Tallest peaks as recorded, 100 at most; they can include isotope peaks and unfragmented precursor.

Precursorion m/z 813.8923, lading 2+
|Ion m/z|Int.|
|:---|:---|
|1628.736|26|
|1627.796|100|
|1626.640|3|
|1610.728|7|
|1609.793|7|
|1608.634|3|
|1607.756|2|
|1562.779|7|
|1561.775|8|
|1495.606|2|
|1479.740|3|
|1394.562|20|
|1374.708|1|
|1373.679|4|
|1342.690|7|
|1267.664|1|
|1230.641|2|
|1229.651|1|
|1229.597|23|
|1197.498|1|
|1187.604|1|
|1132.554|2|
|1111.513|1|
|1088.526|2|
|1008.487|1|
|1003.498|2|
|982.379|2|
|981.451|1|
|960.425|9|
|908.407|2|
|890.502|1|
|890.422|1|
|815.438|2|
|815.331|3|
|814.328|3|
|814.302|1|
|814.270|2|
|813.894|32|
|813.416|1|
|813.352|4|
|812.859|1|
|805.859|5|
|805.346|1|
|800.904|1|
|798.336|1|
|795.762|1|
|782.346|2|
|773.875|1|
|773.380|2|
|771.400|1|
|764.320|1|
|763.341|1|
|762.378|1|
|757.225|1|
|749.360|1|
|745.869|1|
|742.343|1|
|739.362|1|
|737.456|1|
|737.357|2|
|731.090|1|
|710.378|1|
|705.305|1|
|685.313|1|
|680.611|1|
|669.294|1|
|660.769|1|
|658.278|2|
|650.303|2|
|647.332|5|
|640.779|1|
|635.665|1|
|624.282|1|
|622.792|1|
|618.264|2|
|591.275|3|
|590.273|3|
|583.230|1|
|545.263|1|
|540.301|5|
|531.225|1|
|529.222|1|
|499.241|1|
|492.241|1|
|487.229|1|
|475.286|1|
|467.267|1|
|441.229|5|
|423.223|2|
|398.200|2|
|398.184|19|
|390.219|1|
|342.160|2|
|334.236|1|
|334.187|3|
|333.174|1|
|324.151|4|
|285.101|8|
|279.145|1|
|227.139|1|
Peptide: M[Oxidation]HLPELQDGDQTVK
Assignment confidence: near certain, 99%
Competing matches: none close
Mods: oxidation on M1 | Elemental formula: C68H111N19O25S | Mass error: -1.2 ppm | Cleavages seen: 9 of 13 | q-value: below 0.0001 | Stretches of unproven order: Q7-D8, G9-D10, T12-K14
Annotation: 475.29 y4, 647.33 y6, 890.42 y8, 1003.50 y9, 1132.55 y10, 1229.60 y11, 1342.69 y12, 1479.74 y13, 285.10 b2, 398.18 b3, 624.28 b5, 737.36 b6, 640.78 b11++, 334.19 b3-CH4SO, 813.89 p++

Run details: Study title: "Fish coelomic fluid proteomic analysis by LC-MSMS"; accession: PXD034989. Protein digestion was performed with trypsin. The mass spectrometer used for acquisition was timsTOF Pro.